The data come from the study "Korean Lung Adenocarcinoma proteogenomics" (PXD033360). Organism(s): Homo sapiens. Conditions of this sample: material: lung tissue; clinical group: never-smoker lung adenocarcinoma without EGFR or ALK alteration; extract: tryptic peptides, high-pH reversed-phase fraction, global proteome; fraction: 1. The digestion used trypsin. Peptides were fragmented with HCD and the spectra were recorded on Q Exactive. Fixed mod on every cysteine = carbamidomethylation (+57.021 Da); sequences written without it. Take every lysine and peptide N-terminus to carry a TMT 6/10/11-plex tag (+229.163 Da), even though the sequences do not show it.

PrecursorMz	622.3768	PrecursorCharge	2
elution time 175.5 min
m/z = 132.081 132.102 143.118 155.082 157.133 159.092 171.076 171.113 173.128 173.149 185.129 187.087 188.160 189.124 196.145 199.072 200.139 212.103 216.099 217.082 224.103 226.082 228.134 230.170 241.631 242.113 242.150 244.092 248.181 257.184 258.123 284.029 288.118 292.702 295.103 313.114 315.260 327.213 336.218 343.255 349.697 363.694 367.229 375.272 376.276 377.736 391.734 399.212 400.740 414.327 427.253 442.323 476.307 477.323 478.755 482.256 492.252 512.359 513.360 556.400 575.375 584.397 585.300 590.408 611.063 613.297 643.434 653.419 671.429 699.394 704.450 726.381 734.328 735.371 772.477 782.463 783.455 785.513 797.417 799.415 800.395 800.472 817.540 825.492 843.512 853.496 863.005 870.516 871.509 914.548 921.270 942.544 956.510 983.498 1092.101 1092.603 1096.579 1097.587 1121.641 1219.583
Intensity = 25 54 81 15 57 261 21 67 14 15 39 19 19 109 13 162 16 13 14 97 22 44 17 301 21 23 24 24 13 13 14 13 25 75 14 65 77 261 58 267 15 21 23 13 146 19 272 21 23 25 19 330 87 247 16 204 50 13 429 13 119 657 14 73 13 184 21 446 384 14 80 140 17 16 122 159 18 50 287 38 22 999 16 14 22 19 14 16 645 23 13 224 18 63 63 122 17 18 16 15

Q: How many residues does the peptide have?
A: It has 11 residues.

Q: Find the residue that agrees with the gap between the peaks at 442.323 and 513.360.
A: The two peaks differ by 71.037; this matches alanine (A), residue mass 71.037.

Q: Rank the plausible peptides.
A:
1) LVAASQ(deam)AALGL, secure

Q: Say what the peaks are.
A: 132.102 y1 +L | 189.124 y2 +G | 343.255 b1 +L | 442.323 b2 +V | 513.360 b3 +A | 584.397 b4 +A | 671.429 b5 +S | 800.472 b6 +Q(deam) | 871.509 b7 +A | 942.544 b8 +A | 171.113 y2-18 | 653.419 b5-18 | 782.463 b6-18 | 853.496 b7-18 | 315.260 a1 | 414.327 a2 | 556.400 a4 | 643.434 a5 | 772.477 a6 | 843.512 a7 | 914.548 a8 | 157.133 internal AL-28 | 185.129 internal AL | 199.072 internal SQ(deam)-18 | 217.082 internal SQ(deam) | 242.150 internal VAA | 288.118 internal ASQ(deam) | 230.170 intact tag

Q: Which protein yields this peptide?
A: Albumin (ALB, P02768), residues 599 to 609.